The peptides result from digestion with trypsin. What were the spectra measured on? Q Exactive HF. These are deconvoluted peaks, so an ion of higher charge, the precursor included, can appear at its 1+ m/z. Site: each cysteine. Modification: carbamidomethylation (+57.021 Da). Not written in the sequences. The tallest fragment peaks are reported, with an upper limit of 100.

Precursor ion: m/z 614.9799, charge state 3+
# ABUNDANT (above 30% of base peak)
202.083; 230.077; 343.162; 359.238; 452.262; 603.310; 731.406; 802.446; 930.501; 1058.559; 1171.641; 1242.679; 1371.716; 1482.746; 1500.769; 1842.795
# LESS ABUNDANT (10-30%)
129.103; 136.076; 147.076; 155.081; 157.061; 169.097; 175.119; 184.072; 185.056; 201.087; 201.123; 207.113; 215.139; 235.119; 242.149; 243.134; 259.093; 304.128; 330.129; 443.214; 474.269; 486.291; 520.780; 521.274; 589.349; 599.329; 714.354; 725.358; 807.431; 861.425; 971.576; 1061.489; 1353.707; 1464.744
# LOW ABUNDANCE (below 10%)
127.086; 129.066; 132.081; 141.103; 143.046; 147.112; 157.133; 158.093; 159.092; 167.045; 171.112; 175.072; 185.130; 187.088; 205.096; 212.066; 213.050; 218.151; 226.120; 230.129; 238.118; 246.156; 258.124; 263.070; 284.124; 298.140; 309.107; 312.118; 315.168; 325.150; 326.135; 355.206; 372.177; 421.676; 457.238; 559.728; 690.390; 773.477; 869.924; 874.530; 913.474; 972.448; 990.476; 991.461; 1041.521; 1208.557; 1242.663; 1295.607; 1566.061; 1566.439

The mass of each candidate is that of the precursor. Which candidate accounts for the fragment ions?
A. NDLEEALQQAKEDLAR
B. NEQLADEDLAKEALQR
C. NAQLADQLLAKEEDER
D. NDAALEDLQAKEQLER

Option A.

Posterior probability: 99%
Annotated peaks:
m/z 157.133: internal AL-CO
m/z 158.093: y1-NH3
m/z 175.119: y1
m/z 185.130: internal AL
m/z 201.087: internal EA
m/z 202.083: a2
m/z 212.066: b2-H2O
m/z 213.050: b2-NH3
m/z 215.139: internal LE-CO
m/z 230.077: b2
m/z 242.149: internal LQ
m/z 243.134: internal LE
m/z 246.156: y2
m/z 259.093: internal EE
m/z 312.118: internal EEA-H2O
m/z 315.168: a3
m/z 325.150: b3-H2O
m/z 326.135: b3-NH3
m/z 330.129: internal EEA
m/z 343.162: b3
m/z 359.238: y3
m/z 372.177: internal LEE
m/z 443.214: internal LEEA
m/z 457.238: y4-NH3
m/z 474.269: y4
m/z 520.780: y9-H2O++
m/z 521.274: y9-NH3++
m/z 603.310: y5
m/z 731.406: y6
m/z 802.446: y7
m/z 807.431: y14++
m/z 913.474: y8-NH3
m/z 930.501: y8
m/z 1041.521: y9-NH3
m/z 1058.559: y9
m/z 1171.641: y10
m/z 1242.679: y11
m/z 1353.707: y12-H2O
m/z 1371.716: y12
m/z 1482.746: y13-H2O
m/z 1500.769: y13